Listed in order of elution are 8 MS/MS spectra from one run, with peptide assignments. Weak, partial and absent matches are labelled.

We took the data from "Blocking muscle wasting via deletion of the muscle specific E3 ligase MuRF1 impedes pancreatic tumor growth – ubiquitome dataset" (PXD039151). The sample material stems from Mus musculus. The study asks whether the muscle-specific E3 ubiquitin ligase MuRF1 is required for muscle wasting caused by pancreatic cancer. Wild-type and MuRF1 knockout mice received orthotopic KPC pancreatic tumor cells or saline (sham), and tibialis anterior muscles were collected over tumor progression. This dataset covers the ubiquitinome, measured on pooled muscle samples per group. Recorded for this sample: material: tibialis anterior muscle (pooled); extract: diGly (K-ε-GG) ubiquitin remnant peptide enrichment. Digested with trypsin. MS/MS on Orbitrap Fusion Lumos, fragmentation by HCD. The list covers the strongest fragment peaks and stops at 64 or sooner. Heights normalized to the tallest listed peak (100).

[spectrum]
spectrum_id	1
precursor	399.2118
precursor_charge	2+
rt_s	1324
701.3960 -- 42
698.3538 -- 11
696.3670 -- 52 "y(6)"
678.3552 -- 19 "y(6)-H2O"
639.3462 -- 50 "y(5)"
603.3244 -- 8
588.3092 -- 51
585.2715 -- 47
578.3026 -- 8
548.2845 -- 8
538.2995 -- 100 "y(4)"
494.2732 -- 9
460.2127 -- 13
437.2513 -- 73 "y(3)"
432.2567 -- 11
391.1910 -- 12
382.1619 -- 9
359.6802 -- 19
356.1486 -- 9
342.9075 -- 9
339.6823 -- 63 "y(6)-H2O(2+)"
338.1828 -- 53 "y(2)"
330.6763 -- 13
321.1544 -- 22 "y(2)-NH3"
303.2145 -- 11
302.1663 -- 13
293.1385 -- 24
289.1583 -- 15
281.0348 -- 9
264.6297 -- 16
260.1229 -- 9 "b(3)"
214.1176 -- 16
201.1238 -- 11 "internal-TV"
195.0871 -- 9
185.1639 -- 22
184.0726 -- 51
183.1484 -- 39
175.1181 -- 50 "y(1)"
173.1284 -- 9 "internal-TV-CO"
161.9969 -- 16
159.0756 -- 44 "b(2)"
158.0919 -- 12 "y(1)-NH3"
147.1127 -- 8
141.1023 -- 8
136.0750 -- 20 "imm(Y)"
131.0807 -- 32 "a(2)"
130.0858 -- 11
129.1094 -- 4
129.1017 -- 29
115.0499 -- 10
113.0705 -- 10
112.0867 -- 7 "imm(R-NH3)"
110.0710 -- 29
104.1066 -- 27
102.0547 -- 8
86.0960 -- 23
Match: TGTTVYR 0.99
Monoisotopic mass: 796.4079 Da
Explained intensity: 48%
Organism: Mus musculus

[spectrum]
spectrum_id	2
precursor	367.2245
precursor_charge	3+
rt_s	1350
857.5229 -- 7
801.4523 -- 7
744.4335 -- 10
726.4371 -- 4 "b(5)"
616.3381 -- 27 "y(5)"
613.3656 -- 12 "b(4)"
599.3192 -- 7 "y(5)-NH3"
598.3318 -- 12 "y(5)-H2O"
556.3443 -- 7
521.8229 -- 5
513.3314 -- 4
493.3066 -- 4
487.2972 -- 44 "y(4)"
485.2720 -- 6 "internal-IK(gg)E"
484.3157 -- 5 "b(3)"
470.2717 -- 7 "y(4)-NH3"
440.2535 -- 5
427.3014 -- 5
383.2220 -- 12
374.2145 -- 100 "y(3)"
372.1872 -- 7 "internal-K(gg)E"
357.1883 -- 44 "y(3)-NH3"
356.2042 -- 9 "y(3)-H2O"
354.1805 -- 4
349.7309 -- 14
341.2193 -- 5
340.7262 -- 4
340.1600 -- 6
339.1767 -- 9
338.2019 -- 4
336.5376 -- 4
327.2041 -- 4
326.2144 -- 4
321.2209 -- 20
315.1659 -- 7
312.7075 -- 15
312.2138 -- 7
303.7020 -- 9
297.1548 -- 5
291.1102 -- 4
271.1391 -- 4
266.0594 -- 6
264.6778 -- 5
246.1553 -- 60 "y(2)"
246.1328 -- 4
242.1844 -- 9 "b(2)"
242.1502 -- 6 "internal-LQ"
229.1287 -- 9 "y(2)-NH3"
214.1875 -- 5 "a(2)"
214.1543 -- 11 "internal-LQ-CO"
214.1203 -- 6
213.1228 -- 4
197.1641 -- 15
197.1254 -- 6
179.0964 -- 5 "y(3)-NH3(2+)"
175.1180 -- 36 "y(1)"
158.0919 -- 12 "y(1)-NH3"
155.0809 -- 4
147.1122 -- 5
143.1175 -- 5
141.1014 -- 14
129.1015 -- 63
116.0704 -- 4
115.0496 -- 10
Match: KIK(gg)ELQAR 0.45 / KLK(gg)ELQAR 0.45
Leucine and isoleucine cannot be told apart here.

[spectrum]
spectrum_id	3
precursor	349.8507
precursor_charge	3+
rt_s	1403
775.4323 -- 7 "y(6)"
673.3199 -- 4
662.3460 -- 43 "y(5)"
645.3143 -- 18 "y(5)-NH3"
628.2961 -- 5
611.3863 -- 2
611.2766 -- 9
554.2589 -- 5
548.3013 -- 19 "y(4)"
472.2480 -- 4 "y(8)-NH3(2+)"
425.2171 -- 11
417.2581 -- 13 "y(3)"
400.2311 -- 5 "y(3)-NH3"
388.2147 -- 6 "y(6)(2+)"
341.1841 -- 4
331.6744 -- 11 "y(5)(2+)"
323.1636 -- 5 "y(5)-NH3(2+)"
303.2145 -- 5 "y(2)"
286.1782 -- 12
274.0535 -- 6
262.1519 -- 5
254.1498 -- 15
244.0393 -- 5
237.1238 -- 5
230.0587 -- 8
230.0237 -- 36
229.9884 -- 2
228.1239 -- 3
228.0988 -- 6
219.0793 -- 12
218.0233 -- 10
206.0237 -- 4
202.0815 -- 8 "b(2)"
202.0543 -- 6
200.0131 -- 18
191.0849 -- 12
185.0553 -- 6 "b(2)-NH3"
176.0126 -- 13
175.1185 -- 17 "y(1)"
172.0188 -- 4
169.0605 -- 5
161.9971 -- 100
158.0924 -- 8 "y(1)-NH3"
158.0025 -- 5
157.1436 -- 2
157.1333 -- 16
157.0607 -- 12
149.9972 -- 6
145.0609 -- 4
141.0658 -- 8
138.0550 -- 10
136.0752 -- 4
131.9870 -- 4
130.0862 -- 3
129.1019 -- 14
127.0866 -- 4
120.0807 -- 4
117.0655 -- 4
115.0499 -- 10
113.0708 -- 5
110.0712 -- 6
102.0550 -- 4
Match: SNALNMNKR 0.99
Monoisotopic mass: 1046.5291 Da
Explained intensity: 28%
Organism: Mus musculus

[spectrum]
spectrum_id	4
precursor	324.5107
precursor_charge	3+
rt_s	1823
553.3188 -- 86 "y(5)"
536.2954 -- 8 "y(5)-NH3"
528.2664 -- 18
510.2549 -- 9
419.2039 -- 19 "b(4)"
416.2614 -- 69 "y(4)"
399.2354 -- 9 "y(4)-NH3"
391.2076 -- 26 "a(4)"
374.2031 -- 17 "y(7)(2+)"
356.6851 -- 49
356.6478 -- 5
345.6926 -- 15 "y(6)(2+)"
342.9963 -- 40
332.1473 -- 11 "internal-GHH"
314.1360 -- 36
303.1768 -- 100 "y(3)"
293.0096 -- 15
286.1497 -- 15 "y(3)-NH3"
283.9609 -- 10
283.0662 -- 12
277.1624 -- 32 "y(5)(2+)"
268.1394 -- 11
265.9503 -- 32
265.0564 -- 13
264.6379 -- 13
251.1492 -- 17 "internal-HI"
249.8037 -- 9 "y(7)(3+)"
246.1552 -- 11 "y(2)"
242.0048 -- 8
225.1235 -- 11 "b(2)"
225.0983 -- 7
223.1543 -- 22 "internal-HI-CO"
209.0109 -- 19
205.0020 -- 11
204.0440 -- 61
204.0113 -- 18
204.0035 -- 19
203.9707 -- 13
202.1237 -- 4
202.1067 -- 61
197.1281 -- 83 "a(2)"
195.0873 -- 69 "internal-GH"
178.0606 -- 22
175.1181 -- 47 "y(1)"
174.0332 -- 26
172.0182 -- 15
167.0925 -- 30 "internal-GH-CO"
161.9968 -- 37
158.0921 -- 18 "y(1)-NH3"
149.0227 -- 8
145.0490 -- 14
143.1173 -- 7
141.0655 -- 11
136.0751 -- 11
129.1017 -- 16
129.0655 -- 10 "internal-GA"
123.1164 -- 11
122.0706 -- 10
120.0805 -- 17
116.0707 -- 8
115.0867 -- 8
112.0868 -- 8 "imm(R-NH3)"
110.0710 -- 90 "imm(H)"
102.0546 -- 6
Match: (pyro)-QLGHHIGAR 0.99
Monoisotopic mass: 970.5097 Da
Explained intensity: 54%
Organism: Mus musculus

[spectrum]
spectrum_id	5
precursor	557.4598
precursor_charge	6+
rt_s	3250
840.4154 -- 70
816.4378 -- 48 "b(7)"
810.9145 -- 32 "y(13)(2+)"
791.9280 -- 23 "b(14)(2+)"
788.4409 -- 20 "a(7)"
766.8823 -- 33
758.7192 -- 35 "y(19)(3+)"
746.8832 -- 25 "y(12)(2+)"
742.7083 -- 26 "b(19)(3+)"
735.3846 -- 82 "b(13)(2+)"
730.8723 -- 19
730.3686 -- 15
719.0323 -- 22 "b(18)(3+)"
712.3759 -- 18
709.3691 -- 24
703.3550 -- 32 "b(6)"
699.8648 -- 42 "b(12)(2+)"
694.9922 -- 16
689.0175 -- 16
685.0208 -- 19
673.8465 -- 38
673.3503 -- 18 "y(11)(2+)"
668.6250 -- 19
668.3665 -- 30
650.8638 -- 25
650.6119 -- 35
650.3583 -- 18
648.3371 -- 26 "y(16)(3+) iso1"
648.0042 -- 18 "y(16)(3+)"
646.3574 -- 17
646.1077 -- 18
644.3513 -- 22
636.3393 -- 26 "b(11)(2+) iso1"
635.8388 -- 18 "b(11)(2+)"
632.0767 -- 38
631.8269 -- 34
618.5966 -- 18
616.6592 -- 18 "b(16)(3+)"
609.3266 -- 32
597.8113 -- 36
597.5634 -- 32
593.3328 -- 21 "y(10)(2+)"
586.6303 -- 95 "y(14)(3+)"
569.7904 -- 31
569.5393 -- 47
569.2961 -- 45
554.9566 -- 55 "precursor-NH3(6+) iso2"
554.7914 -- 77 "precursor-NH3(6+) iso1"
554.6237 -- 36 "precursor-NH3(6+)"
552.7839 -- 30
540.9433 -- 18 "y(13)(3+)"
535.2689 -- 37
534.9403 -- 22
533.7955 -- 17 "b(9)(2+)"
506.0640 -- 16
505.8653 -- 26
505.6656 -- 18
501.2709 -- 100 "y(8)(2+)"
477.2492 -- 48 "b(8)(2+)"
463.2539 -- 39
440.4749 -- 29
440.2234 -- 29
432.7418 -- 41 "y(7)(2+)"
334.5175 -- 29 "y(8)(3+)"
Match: YSRPAQLHIGFQALHQFC(cam)ALHNQPPRPR 0.99
Monoisotopic mass: 3338.7108 Da
Explained intensity: 51%
Organism: Mus musculus

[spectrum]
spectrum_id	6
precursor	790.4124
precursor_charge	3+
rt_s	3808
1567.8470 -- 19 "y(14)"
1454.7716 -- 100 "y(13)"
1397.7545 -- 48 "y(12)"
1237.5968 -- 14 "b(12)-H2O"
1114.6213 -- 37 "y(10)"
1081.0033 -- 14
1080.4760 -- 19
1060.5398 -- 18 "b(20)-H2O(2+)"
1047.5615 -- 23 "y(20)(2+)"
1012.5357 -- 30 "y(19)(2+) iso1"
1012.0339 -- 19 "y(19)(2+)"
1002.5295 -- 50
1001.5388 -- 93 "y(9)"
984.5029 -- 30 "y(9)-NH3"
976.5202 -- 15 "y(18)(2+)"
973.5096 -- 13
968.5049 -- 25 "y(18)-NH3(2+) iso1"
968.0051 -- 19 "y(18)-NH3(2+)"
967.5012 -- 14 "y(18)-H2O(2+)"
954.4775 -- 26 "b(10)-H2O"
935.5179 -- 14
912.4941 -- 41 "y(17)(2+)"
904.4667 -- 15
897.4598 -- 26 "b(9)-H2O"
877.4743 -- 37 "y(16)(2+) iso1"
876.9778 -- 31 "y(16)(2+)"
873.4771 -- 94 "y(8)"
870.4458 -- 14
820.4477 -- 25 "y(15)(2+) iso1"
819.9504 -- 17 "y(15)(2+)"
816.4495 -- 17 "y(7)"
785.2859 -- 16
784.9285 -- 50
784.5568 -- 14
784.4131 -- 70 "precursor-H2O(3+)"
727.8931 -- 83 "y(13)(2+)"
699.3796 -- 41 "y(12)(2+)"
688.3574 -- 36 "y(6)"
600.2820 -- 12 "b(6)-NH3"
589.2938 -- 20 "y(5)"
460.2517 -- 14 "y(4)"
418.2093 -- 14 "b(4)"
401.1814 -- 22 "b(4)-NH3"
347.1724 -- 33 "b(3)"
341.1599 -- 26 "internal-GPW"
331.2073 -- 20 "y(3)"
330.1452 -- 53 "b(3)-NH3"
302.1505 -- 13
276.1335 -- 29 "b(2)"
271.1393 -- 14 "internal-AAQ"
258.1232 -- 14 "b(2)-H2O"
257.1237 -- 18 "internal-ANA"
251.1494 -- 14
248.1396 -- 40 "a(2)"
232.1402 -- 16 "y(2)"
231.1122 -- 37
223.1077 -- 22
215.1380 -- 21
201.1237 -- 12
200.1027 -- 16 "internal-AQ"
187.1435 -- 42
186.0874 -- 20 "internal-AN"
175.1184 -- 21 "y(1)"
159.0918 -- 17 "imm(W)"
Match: QFAAQANAIGPWIQGKVEEVGR 0.90
Monoisotopic mass: 2368.2288 Da
Explained intensity: 79%
Organism: Mus musculus

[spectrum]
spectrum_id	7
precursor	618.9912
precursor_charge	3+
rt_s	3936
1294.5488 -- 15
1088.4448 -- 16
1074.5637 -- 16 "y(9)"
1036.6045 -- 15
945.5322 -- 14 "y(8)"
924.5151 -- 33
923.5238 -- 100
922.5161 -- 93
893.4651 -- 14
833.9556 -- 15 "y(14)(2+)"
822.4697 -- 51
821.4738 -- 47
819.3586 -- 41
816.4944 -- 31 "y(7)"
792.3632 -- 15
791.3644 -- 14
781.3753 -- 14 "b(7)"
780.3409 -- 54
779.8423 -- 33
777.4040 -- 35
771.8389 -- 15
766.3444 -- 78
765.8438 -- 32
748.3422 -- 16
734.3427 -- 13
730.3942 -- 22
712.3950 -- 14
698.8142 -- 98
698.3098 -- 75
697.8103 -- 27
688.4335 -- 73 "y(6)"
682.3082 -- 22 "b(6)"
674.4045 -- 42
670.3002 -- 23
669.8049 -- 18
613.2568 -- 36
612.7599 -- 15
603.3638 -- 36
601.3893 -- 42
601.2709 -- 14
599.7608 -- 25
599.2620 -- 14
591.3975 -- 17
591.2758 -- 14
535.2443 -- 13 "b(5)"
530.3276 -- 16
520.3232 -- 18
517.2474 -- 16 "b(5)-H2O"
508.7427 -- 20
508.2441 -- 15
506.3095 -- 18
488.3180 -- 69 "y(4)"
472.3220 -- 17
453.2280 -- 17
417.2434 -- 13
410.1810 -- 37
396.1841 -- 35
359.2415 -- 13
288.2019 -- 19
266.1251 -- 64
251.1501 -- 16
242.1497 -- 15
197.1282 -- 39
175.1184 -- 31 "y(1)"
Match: TSAQFFVEEQSITIVR 0.99
Monoisotopic mass: 1853.9523 Da
Explained intensity: 16%
Organism: Mus musculus

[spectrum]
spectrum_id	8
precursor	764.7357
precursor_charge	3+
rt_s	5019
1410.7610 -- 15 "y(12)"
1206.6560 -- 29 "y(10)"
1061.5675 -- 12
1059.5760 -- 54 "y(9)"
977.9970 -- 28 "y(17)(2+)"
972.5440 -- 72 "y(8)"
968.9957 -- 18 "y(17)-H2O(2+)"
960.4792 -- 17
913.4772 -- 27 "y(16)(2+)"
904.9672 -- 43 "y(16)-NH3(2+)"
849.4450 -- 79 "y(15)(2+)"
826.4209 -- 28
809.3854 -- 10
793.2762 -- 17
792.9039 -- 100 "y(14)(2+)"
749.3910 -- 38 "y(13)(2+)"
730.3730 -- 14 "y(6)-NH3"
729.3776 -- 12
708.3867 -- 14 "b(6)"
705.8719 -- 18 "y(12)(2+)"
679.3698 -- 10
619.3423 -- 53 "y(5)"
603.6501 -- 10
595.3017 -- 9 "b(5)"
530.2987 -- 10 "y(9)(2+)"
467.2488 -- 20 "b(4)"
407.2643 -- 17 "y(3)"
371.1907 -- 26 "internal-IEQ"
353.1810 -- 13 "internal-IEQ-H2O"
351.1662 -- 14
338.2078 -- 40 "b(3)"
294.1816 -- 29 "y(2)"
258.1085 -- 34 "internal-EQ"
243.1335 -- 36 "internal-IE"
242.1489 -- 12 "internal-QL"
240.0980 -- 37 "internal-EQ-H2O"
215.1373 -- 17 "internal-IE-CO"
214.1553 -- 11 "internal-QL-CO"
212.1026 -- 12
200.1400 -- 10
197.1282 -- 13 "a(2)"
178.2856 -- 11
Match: (pyro)-QIIEQLSSGFFSPKQPDLFK 0.99
Monoisotopic mass: 2291.1838 Da
Explained intensity: 85%